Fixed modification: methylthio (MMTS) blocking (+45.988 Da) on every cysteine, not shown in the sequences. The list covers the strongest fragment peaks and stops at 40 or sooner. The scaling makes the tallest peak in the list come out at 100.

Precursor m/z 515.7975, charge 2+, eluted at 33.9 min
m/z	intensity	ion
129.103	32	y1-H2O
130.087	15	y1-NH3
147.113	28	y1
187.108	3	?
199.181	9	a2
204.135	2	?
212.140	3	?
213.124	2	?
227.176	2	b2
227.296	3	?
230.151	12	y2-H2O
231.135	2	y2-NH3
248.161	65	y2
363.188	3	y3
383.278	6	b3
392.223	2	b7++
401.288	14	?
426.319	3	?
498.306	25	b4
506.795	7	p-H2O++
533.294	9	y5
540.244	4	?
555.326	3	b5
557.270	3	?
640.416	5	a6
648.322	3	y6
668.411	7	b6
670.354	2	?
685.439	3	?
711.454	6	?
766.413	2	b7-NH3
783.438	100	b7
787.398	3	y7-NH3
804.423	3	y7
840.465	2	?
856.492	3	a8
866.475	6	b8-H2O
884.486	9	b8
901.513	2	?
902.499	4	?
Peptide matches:
  LIRN(+0.98)GLDTK: 0.99
Modifications: deamidation on N4 | Neutral mass: 1029.580 Da

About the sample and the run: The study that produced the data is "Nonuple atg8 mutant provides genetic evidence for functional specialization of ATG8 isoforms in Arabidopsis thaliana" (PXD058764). Species: Arabidopsis thaliana. The sample: strain: Col-0; material: seedlings, 7-day-old; extract: streptavidin pull-down of biotinylated proteins, on-bead trypsin digest. The protease used was trypsin. Run on Orbitrap Exploris 480, fragmented with HCD.